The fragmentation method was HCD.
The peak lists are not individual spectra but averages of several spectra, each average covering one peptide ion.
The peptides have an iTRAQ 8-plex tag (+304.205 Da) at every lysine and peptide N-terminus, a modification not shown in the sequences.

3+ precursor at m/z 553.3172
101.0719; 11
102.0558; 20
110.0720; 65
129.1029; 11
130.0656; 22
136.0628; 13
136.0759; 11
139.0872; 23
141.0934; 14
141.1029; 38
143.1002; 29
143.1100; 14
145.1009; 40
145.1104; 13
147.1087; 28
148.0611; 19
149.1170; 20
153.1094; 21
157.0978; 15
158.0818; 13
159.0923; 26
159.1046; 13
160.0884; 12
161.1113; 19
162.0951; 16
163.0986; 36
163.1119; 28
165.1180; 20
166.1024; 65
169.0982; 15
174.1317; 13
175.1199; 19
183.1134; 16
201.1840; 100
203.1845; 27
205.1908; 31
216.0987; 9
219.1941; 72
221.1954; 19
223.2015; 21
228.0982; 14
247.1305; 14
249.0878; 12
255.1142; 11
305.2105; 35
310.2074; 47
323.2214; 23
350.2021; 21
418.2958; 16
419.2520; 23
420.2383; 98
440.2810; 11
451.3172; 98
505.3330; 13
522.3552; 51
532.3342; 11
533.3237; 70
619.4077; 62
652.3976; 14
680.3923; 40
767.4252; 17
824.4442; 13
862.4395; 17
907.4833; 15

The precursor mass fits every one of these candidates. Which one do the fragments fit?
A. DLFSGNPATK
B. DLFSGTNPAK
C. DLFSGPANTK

Answer: B (DLFSGTNPAK). How many b and y ions match? 6 for A, 9 for B and 6 for C.

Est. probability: 99%
Marked peaks: 420.2383 is b1 | 451.3172 is y1 | 533.3237 is b2 | 619.4077 is y3 | 522.3552 is y2 | 310.2074 is y3^2+ | 680.3923 is b3 | 305.2105 is tag ion | 767.4252 is b4 | 907.4833 is b6-18 | 652.3976 is a3 | 824.4442 is b5 | 505.3330 is a2